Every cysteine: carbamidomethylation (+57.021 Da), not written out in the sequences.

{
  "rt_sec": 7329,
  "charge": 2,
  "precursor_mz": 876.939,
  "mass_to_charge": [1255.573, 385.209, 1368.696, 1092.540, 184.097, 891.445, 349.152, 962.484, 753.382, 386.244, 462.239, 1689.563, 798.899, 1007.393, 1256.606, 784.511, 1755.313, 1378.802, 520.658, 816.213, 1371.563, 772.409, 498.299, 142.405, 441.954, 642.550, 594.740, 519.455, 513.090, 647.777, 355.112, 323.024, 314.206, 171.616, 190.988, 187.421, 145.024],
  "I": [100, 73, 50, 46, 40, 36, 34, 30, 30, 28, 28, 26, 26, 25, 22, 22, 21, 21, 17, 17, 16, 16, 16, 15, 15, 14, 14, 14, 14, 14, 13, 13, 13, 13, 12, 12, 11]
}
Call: GVK(succ)IYSFDELDPAAK (tentative, 40%)
Peak labels: {"386.244": "y4", "1092.540": "y10", "1255.573": "y11 +Y", "1368.696": "y12 +I", "798.899": "y13++ +K(succ)", "385.209": "b3 +GVK(succ)", "498.299": "b4 +I"}

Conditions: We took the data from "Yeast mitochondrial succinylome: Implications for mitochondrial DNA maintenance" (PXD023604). Species sampled: Saccharomyces cerevisiae. Conditions of this sample: material: mitochondria (mitoplasts); genotype: wild type; extract: anti-succinyllysine enrichment. Proteolysis was carried out with trypsin. Recorded with HCD fragmentation (instrument: LTQ Orbitrap Elite).